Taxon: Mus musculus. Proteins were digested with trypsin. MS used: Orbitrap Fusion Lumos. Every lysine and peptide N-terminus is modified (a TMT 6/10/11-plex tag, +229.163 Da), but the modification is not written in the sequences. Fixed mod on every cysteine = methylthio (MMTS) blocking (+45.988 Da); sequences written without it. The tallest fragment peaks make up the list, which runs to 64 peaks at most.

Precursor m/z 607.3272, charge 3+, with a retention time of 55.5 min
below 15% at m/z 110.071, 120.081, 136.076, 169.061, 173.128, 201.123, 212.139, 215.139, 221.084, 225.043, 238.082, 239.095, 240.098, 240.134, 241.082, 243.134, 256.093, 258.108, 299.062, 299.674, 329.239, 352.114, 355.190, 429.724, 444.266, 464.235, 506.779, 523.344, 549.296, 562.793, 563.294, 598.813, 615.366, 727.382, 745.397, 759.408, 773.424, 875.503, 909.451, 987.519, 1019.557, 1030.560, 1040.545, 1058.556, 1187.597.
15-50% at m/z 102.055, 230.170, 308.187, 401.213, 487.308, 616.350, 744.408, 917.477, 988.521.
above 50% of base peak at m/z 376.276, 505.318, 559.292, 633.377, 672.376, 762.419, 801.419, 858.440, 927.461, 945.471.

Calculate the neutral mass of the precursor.
In daltons, 1818.960, from (m/z − 1.00728) × 3.

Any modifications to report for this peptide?
None to report.

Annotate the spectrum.
376.28 y_1 | 505.32 y_2 | 633.38 y_3 | 762.42 y_4 | 875.50 y_5 | 1019.56 y_7 | 329.24 b_1 | 444.27 b_2 | 559.29 b_3 | 672.38 b_4 | 801.42 b_5 | 858.44 b_6 | 945.47 b_7 | 1058.56 b_8 | 1187.60 b_9 | 487.31 y_2-H2O | 615.37 y_3-H2O | 616.35 y_3-NH3 | 308.19 y_3-H2O++ | 744.41 y_4-H2O | 745.40 y_4-NH3 | 927.46 b_7-H2O | 1040.55 b_8-H2O | 773.42 a_5 | 917.48 a_7 | 1030.56 a_8 | 173.13 SL-CO internal | 201.12 SL internal | 215.14 LE-CO internal | 240.10 EQ-H2O internal | 243.13 LE internal | 258.11 EQ internal | 102.06 immonium E | 230.17 whole tag

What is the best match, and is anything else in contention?
VDDLEGSLEQEK
Estimated probability: 99%